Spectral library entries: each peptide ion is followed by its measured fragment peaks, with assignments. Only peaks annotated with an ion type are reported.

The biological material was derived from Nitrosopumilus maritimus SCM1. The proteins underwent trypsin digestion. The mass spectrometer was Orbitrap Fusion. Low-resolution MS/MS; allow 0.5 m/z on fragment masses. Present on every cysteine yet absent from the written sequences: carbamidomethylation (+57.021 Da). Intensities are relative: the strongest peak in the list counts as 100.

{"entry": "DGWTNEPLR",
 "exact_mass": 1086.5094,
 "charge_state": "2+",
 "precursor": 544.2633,
 "ions": {"145.1": [5, "a2"],"159.1": [81, "imm. W"],"173.1": [8, "b2"],"175.1": [10, "y1"],"288.2": [3, "y2"],"331.2": [5, "a3"],"341.2": [7, "b3-H2O"],"359.2": [12, "b3"],"368.3": [6, "y3-NH3"],"385.3": [37, "y3"],"386.3": [10, "y3 isotope"],"460.2": [4, "b4"],"496.3": [3, "y4-H2O"],"514.4": [16, "y4"],"515.3": [4, "y4 isotope"],"611.4": [5, "y5-NH3"],"628.4": [38, "y5"],"629.4": [14, "y5 isotope"],"712.5": [3, "y6-NH3"],"729.5": [100, "y6"],"730.4": [37, "y6 isotope"]}}
Certainty: almost certain